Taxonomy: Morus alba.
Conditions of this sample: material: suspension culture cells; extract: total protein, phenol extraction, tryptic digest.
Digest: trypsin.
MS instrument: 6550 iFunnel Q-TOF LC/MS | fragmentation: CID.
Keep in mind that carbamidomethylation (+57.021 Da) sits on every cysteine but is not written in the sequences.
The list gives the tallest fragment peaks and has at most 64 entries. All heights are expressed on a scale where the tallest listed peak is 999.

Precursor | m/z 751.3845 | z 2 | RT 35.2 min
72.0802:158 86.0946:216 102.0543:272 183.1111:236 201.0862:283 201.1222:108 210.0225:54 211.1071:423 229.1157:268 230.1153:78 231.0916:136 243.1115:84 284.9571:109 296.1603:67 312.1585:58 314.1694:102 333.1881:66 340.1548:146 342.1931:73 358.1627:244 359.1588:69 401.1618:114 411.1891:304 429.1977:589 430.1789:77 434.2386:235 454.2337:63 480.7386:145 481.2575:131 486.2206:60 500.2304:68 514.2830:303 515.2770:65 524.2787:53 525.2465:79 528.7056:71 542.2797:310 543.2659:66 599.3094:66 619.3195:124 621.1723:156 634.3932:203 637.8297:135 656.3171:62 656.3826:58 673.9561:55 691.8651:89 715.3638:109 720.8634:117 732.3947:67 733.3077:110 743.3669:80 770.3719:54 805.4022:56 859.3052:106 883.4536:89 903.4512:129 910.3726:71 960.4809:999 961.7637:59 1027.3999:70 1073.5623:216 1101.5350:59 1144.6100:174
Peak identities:
333.1881: y3
434.2386: y4
619.3195: y6
732.3947: y7
903.4512: y9
960.4809: y10
480.7386: y10 2+
1073.5623: y11
1144.6100: y12
229.1157: b2
358.1627: b3
429.1977: b4
542.2797: b5
599.3094: b6
656.3171: b7
770.3719: b8
883.4536: b9
715.3638: y7-NH3
211.1071: b2-H2O
340.1548: b3-H2O
411.1891: b4-H2O
524.2787: b5-H2O
102.0543: a1
201.1222: a2
514.2830: a5
201.0862: internal EA
296.1603: internal EAI-H2O
314.1694: internal EAI
72.0802: Imm-V
86.0946: Imm-L/I
Proposed peptides: {"EVEAIGGNINATASR": "99%"}
Modifications: none; Theoretical neutral mass: 1500.7532 Da; Bonds covered: 10 of 14; Residues whose order the peaks leave open: E1-V2, N10-A11, A13-R15